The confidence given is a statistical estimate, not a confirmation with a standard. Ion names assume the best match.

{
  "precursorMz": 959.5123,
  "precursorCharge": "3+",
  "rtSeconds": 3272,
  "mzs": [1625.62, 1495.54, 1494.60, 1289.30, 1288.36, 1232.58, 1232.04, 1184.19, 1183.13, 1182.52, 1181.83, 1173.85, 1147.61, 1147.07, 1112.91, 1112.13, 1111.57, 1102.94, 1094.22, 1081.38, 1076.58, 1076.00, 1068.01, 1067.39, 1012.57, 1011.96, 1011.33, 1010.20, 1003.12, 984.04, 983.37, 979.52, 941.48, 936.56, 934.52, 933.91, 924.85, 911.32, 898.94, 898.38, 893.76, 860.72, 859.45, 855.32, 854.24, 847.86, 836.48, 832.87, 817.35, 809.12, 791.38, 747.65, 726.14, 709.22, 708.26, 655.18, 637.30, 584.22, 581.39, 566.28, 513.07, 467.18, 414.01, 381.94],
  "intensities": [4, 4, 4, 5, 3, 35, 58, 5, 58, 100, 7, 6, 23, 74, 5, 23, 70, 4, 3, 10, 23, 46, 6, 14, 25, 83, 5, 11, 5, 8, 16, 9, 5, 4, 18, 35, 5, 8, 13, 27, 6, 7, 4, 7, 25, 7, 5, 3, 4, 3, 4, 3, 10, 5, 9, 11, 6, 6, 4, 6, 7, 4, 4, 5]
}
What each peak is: {"414.01": "b5", "513.07": "b6", "566.28": "b7-H2O", "581.39": "y5", "584.22": "b7", "637.30": "b8-H2O", "655.18": "b8", "708.26": "b9-H2O", "709.22": "b9-H2O iso1", "726.14": "b9", "809.12": "y7", "847.86": "y16²⁺", "854.24": "b10", "855.32": "b10 iso1", "859.45": "y26³⁺", "898.38": "y17²⁺", "911.32": "b11", "924.85": "y18-H2O²⁺", "933.91": "y18²⁺", "979.52": "y9", "983.37": "y19²⁺", "1010.20": "b12", "1011.33": "b12 iso1", "1011.96": "y20²⁺", "1067.39": "y21-NH3²⁺ or y21-H2O²⁺", "1076.00": "y21²⁺", "1081.38": "b13", "1111.57": "y22²⁺", "1147.07": "y23²⁺", "1182.52": "b14 or y24²⁺", "1232.04": "y25²⁺"}
Top candidate: GAGDIVAAAQGVATIDAITSDGLLDHVVAR (confidence 99%)
Precursor error: +3.9 ppm; Intensity explained: 67%; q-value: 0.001; Protein match: Pyridoxal phosphate-dependent aminotransferase (VNG_1524C, Q9HPQ4); Protein's organism: Halobacterium salinarum; Measured neutral mass: 2875.515 Da

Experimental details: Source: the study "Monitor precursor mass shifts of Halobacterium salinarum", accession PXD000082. Species listed for the study: Halobacterium salinarum and Homo sapiens. Digestion enzyme: trypsin. Instrument and fragmentation method: LTQ Orbitrap, CID. Fragment tolerance: 0.5 m/z.